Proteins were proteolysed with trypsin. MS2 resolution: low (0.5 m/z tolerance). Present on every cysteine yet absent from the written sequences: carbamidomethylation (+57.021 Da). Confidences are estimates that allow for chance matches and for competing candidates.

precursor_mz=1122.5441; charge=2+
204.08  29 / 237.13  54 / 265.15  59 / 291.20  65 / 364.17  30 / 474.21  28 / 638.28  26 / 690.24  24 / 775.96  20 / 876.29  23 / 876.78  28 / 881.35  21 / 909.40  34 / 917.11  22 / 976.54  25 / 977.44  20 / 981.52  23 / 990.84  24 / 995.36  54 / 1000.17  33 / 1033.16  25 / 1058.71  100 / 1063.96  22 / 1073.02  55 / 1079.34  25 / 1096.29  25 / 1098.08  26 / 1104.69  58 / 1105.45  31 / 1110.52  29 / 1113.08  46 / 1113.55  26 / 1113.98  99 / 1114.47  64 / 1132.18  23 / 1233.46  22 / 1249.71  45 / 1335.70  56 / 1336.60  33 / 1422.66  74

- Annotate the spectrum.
  * 204.08 = y2
* 291.20 = y3
* 995.36 = y9
* 1110.52 = y10
* 1335.70 = y12
* 1422.66 = y13
* 775.96 = y14^2+
* 876.78 = y16^2+
* 990.84 = y18^2+
* 265.15 = b2
* 364.17 = b3
* 909.40 = b8
* 1249.71 = b11
* 981.52 = y18-H2O^2+
* 237.13 = a2
* 881.35 = a8
* 1113.08 = parent-H2O^2+
* 1114.47 = parent-NH3^2+
* 1336.60 = y12 13C

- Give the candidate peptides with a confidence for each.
    TYVENSKSPKDGYQENISGK	very high

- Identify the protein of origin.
  Sciellin (SCEL, O95171), residues 583 to 602.

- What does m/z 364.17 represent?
  m/z 364.17, ion b3, the first 3 residues (TYV), charge 1+.